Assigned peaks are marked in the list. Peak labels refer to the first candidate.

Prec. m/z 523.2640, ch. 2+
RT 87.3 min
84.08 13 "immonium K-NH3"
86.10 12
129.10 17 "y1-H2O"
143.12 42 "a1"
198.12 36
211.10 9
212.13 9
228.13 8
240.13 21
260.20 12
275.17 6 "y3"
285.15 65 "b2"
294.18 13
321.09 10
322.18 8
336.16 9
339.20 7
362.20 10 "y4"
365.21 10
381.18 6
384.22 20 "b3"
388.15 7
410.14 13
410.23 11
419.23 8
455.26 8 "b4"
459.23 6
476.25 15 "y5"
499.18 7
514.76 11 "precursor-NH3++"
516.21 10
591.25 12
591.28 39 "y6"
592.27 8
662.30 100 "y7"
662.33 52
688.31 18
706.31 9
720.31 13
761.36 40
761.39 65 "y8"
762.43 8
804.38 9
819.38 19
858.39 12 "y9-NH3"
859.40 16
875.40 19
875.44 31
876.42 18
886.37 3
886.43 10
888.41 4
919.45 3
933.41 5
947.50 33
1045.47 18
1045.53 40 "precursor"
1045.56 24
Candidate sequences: {"[Carbamidomethyl]-LNVADNSGAK": "70%"}
Observed mass: 1044.513 Da

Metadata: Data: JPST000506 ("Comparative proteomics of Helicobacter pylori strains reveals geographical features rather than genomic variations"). Conditions of this sample: organism: Helicobacter pylori. Peptides were generated by digestion with trypsin.